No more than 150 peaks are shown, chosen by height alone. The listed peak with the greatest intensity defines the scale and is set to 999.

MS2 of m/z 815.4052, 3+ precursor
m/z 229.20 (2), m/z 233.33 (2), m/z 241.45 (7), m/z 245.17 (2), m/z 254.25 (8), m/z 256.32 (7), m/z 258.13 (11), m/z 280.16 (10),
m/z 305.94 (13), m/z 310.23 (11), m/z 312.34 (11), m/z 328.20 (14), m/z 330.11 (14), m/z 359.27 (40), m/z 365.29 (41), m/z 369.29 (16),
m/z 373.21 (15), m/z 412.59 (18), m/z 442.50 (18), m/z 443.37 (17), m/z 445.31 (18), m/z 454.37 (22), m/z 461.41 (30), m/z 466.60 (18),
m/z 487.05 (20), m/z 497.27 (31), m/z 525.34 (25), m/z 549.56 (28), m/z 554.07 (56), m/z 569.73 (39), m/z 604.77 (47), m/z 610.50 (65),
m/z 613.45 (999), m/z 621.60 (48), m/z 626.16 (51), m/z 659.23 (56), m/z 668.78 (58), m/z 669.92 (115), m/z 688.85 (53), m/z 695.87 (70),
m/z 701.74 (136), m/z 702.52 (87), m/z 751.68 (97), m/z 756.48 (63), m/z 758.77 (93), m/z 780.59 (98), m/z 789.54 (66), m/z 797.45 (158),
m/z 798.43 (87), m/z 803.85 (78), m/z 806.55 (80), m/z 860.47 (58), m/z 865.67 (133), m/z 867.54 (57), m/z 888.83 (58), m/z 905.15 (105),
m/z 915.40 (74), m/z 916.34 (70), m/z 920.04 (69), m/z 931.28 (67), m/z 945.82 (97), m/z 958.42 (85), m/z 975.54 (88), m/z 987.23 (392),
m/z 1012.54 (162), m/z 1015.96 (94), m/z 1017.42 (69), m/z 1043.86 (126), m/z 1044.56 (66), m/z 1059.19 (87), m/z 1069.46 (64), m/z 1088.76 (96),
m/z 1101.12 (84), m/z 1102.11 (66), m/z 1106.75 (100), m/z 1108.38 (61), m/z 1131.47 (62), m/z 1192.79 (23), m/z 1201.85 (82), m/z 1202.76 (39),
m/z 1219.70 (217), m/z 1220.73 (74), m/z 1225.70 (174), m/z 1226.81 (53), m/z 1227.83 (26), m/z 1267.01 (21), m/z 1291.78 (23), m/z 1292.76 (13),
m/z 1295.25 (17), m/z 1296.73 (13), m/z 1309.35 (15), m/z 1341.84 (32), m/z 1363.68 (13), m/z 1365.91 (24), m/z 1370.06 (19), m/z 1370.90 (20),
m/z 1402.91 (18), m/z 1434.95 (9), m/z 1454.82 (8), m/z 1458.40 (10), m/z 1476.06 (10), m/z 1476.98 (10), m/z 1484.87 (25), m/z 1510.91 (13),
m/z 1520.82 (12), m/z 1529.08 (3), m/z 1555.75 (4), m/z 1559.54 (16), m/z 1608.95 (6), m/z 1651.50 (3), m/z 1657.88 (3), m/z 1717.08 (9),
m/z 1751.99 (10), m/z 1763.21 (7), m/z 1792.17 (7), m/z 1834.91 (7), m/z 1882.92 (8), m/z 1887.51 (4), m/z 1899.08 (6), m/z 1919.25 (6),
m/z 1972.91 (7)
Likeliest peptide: ETSLSGFDGVLIPGGFSFGDYLR[+10.0083]
Assignment confidence: possible, 60%
Marked peaks: 613.45 = y11 2+; 1219.70 = b12; 1225.70 = y11; 669.92 = y12 2+; 1106.75 = b11; 780.59 = y6; 1088.76 = b11-H2O; 975.54 = b10-H2O; 1201.85 = b12-H2O; 1220.73 = b12 isotope; 789.54 = b16 2+; 610.50 = b12 2+; 867.54 = y7; 554.07 = b11 2+; 659.23 = b13 2+; 1226.81 = y11 isotope; 1202.76 = b12-H2O isotope; 461.41 = y3

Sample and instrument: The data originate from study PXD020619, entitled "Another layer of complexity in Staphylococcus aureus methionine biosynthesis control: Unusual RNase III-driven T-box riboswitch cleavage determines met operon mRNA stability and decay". Origin (species): Staphylococcus aureus subsp. aureus str. Newman. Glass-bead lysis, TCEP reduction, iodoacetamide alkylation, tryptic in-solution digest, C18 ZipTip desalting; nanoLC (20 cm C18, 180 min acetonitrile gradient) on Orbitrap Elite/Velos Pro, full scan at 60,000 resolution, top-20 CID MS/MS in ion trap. Sample conditions: strain: Newman; material: cells; medium: chemically defined medium without methionine; treatment: methionine addition after methionine deprivation; dose: 10 mM methionine. Cleaved with trypsin. Fragment m/z values are accurate only to about 0.5.